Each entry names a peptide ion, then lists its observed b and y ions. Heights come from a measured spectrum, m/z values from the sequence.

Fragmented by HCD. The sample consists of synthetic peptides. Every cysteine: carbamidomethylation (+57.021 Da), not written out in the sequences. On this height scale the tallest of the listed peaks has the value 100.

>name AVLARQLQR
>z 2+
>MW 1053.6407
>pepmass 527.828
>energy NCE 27
m/z	RelativeIntensity	annotation
171.113	51.0	b2
175.119	100.0	y1
284.197	17.0	b3
303.178	10.0	y2
355.234	6.0	b4
386.233	8.0	y6++
442.775	12.0	y7++
511.335	14.0	b5
544.320	25.0	y4
752.478	14.0	b7
880.536	85.0	b8
$$$$

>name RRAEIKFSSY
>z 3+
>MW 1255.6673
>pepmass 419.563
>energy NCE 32
m/z	RelativeIntensity	annotation
157.108	4.0	b2++
182.081	100.0	y1
192.627	1.0	b3++
257.148	27.0	b4++
269.113	36.0	y2
313.690	11.0	b5++
356.145	1.0	y3
377.738	68.0	b6++
384.247	2.0	b3
451.272	25.0	b7++
494.788	33.0	b8++
513.289	4.0	b4
538.304	45.0	b9++
626.373	14.0	b5
631.309	2.0	y5
754.468	5.0	b6
901.537	2.0	b7
$$$$

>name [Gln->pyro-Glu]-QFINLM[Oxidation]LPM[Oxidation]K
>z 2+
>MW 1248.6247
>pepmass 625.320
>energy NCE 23
m/z	RelativeIntensity	annotation
147.113	17.0	y1
294.148	8.0	y2
372.192	27.0	b3
391.201	99.0	y3
439.727	35.0	y7++
486.235	38.0	b4
496.269	34.0	y8++
504.285	64.0	y4
599.319	69.0	b5
651.320	100.0	y5
746.354	45.0	b6
764.404	53.0	y6
859.438	11.0	b7
878.447	71.0	y7
$$$$

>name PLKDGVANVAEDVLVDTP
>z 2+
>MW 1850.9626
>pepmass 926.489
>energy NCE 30
m/z	RelativeIntensity	annotation
116.071	43.0	y1
211.144	7.0	b2
217.118	38.0	y2
339.239	14.0	b3
447.756	5.0	b9++
454.266	11.0	b4
605.309	100.0	b12++
610.356	22.0	b6
654.843	44.0	b13++
681.393	15.0	b7
711.385	24.0	b14++
795.436	21.0	b8
818.433	29.0	b16++
894.504	33.0	b9
965.541	11.0	b10
1094.584	8.0	b11
1209.611	24.0	b12
1308.679	27.0	b13
1421.763	28.0	b14
1520.832	11.0	b15
1635.859	8.0	b16
$$$$

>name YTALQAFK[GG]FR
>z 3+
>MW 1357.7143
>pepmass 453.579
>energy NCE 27
m/z	RelativeIntensity	annotation
175.119	11.0	y1
265.118	24.0	b2
282.666	3.0	y3++
322.187	55.0	y2
336.155	12.0	b3
356.200	15.0	y4++
391.719	5.0	y5++
449.239	14.0	b4
455.748	13.0	y6++
512.290	15.0	y7++
547.809	9.0	y8++
564.325	82.0	y3
577.298	9.0	b5
598.333	10.0	y9++
648.335	8.0	b6
711.394	77.0	y4
782.431	100.0	y5
910.489	44.0	y6
1023.573	7.0	y7
$$$$

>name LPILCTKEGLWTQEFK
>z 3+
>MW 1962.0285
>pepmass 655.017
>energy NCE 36
m/z	RelativeIntensity	annotation
147.113	57.0	y1
211.144	100.0	b2
294.181	62.0	y2
324.228	42.0	b3
423.224	18.0	y3
437.312	7.0	b4
551.282	18.0	y4
633.330	7.0	y10++
652.330	57.0	y5
683.854	6.0	y11++
763.869	48.0	y12++
820.411	51.0	y13++
838.409	60.0	y6
876.953	18.0	y14++
951.493	8.0	y7
1008.515	73.0	y8
1012.550	6.0	b9
1137.557	47.0	y9
1265.652	19.0	y10
1366.700	8.0	y11
$$$$

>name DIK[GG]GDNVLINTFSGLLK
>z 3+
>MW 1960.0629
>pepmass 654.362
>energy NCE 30
m/z	RelativeIntensity	annotation
147.113	7.0	y1
229.118	9.0	b2
260.197	7.0	y2
428.712	9.0	b7++
430.302	8.0	y4
471.256	20.0	b3
485.254	4.0	b8++
496.792	4.0	y9++
517.334	16.0	y5
664.403	33.0	y6
757.348	18.0	b6
765.451	31.0	y7
856.416	62.0	b7
866.983	7.0	y15++
879.493	100.0	y8
969.500	44.0	b8
992.578	57.0	y9
1082.584	5.0	b9
1105.662	16.0	y10
$$$$

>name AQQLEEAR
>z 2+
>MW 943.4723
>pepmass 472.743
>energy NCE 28
m/z	RelativeIntensity	annotation
175.119	12.0	y1
200.103	50.0	b2
246.156	14.0	y2
328.162	16.0	b3
373.196	7.0	y6++
375.199	10.0	y3
437.225	6.0	y7++
504.241	28.0	y4
617.325	45.0	y5
745.384	100.0	y6
$$$$

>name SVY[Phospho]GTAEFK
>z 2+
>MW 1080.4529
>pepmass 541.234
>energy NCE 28
m/z	RelativeIntensity	annotation
147.113	6.0	y1
187.108	24.0	b2
294.181	16.0	y2
423.224	3.0	y3
430.137	8.0	b3
494.261	5.0	y4
497.718	16.0	y8++
595.309	4.0	y5
652.330	20.0	y6
788.286	2.0	b7
895.360	100.0	y7
994.428	2.0	y8
$$$$

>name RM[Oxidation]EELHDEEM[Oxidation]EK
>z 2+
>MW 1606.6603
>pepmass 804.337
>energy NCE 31
m/z	RelativeIntensity	annotation
276.155	14.0	y2
423.191	37.0	y3
528.724	12.0	b8++
552.233	38.0	y4
562.229	17.0	b4
593.246	61.0	b9++
666.763	68.0	b10++
675.313	37.0	b5
681.276	64.0	y5
731.285	100.0	b11++
796.303	46.0	y6
812.372	21.0	b6
927.399	63.0	b7
933.362	32.0	y7
1056.442	19.0	b8
1185.484	47.0	b9
$$$$